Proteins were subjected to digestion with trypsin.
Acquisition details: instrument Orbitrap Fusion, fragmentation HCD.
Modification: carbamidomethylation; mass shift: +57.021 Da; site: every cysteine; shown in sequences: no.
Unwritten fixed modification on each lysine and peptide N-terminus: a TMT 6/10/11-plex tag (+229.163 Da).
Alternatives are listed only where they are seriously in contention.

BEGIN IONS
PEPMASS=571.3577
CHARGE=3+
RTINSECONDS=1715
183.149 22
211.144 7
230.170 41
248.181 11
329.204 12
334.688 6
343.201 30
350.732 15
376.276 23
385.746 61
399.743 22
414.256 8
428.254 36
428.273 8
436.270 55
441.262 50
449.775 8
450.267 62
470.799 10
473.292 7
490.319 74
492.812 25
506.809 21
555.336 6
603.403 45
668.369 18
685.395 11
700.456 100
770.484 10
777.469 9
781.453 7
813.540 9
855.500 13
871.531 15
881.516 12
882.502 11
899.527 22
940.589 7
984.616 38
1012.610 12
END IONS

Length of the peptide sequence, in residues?
Number of residues: 11.

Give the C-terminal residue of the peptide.
Lysine (K)

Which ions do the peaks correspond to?
y4 (700.46) | y2 (490.32) | b6++ (450.27) | b6-H2O++ (441.26) | y3 (603.40) | cleaved tag (230.17) | a7 (984.62) | b4++ (343.20) | y1 (376.28) | b5++ (399.74) | b6 (899.53) | internal LP-CO (183.15) | b7++ (506.81) | b4-NH3 (668.37) | a6 (871.53) | y4++ (350.73) | b6-H2O (881.52) | b7 (1012.61) | b4 (685.40) | b6-NH3 (882.50) | y5 (813.54) | internal LP (211.14) | b5-NH3 (781.45) | y2-NH3 (473.29) | b4-NH3++ (334.69) | b8++ (555.34)

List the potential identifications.
RQGNLTLPLNK (almost certain)

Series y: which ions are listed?
y1, y2, y3, y4 and y5.